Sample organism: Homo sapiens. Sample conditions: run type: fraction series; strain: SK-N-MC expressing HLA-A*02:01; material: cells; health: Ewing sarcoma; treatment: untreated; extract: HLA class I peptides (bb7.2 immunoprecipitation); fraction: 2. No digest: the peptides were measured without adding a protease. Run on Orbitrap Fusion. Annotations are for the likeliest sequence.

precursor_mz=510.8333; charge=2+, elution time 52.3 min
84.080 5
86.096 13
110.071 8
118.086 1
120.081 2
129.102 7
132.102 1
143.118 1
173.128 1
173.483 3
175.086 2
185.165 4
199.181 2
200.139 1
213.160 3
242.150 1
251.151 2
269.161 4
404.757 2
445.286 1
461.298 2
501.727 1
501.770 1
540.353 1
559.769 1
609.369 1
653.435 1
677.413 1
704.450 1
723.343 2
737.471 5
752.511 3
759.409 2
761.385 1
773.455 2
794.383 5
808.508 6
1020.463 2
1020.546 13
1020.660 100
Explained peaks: 84.08 [immonium K-NH3]; 86.10 [immonium L/I]; 110.07 [immonium H]; 132.10 [y1]; 185.17 [a2]; 213.16 [b2]; 251.15 [y2-H2O]; 269.16 [y2]; 404.76 [y7++]; 445.29 [b8++]; 461.30 [y8++]; 540.35 [b5]; 609.37 [y5]; 653.44 [b6]; 737.47 [y6]; 752.51 [b7]; 808.51 [y7]; 1020.66 [p]
Call: VLAKQLVHL, near certain, 99%
Modified residues: none; Theoretical neutral mass: 1019.6492 Da; Intensity explained: 75%; Protein match: Charged multivesicular body protein 2b (CHMP2B, Q9UQN3); Position in protein: 60-68; Stretches of unproven order: none